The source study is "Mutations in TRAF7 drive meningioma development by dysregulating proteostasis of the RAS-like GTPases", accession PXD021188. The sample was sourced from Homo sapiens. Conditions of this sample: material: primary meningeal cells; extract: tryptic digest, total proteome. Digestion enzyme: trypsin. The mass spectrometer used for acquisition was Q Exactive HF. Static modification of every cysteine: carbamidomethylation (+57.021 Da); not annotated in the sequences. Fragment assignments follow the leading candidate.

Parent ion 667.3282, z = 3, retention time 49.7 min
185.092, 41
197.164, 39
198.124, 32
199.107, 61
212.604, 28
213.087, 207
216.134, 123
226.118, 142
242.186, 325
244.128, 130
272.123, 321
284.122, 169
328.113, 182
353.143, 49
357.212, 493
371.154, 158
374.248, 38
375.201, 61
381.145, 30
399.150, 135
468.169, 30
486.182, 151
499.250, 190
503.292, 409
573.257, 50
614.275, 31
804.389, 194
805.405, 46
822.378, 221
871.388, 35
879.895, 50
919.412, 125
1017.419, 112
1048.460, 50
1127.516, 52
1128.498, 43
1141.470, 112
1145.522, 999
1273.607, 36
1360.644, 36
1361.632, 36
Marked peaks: 374.248 y3, 503.292 y4, 804.389 y6, 919.412 y7, 1048.460 y8, 1145.522 y9, 573.257 y9++, 1273.607 y10, 1360.644 y11, 822.378 y14++, 879.895 y15++, 242.186 b2, 357.212 b3, 1127.516 y9-H2O, 1128.498 y9-NH3, 871.388 y15-NH3++, 185.092 internal DP-CO, 198.124 internal SK-H2O, 213.087 internal DP, 216.134 internal SK, 244.128 internal KD, 284.122 internal PDA, 328.113 internal DPD, 371.154 internal PDAS, 399.150 internal DPDA, 499.250 internal PDASK
Assignment: IKDPDASKPEDWDERAK (almost certain)
Modifications: none | Chemical formula: C86H134N24O31 | Error: -1.0 ppm | Intensity explained: 78% | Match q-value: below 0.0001 | Source protein: Calreticulin (CALR, P27797) | Position in protein: 208-224 | Neutral mass: 1998.963 Da | Order not fixed by the main ion series: I1-K2, P4-A6, W12-D13, R15-K17